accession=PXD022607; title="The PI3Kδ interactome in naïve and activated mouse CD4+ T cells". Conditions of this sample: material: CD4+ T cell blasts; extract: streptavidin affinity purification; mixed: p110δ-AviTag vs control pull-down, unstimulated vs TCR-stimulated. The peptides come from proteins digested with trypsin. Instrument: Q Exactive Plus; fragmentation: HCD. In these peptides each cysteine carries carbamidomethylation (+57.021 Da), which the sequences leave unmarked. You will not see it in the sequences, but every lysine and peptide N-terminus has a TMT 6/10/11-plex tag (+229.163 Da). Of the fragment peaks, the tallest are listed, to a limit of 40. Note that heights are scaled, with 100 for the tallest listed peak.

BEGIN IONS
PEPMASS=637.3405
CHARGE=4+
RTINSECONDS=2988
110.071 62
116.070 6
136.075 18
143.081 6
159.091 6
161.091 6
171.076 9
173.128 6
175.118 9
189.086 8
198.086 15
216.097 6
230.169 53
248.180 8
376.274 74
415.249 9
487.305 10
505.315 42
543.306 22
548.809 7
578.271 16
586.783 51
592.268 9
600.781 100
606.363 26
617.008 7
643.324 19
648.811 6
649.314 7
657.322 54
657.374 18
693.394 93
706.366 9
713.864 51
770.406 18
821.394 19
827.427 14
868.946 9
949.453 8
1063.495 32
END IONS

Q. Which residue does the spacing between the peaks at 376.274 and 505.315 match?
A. The separation is 129.041, consistent with glutamate (E) at residue mass 129.043.

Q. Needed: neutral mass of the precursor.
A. The calculation (m/z − 1.00728) × 4 returns 2545.333 Da.

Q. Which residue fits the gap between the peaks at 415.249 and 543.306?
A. Observed 128.057, residue mass 128.059, matched to glutamine (Q).

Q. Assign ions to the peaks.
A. y1 (376.274), y2 (505.315), y3 (606.363), y4 (693.394), b3 (415.249), b4 (543.306), b5 (706.366), b6 (821.394), b7 (949.453), b8 (1063.495), b9++ (600.781), b10++ (657.322), b11++ (713.864), b12++ (770.406), b13++ (827.427), y2-H2O (487.305), b9-NH3++ (592.268), b10-NH3++ (648.811), b14-H2O++ (868.946), internal-ST-CO (161.091), internal-ST-H2O (171.076), internal-ST (189.086), internal-NT-H2O (198.086), internal-NT (216.097), imm. H (110.071), imm. Y (136.075), cleaved tag (230.169), b10-NH3++ isotope (649.314)

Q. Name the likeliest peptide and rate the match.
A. GGAQYDQNHIILNTVSTEK
Certainty: almost certain, 99%